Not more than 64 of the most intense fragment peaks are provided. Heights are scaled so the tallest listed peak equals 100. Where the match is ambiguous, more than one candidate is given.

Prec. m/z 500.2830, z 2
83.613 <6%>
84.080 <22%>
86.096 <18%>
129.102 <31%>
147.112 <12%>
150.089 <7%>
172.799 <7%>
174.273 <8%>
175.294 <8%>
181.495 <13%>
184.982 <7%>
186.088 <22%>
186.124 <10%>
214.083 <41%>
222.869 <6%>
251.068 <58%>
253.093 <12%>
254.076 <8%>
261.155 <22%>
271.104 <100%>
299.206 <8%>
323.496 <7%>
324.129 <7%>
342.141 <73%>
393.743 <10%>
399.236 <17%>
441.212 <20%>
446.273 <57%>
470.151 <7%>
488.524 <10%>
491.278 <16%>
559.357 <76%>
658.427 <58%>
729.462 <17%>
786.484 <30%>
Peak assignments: 147.112 y1, 261.155 y3, 446.273 y5, 559.357 y6, 658.427 y7, 729.462 y8, 786.484 y9, 393.743 y9^2+, 214.083 b2, 271.104 b3, 342.141 b4, 441.212 b5, 129.102 y1-H2O, 186.124 y2-H2O, 253.093 b3-H2O, 254.076 b3-NH3, 324.129 b4-H2O, 186.088 a2, 491.278 precursor-H2O^2+, 299.206 internal IGK, 84.080 immonium K-NH3, 86.096 immonium L/I
Match: [Formyl]-NAGAVIGKGGK
Confidence in the match: probable, 85%
Competing matches: none
Mods: formylation on the N-terminus; Formula: C42H74N14O14; Monoisotopic mass: 998.5509 Da; Error: +0.6 ppm; Intensity explained: 81%; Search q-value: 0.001; Species: Homo sapiens; Order taken from the database: N1-A2, G7-K8

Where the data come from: Taxon: Homo sapiens. The sample: strain: J-Lat 10.6 (latently HIV-1-infected Jurkat); material: cell lysate; extract: RNA pull-down eluate. The digestion used trypsin. Setup: Orbitrap Fusion Lumos, HCD.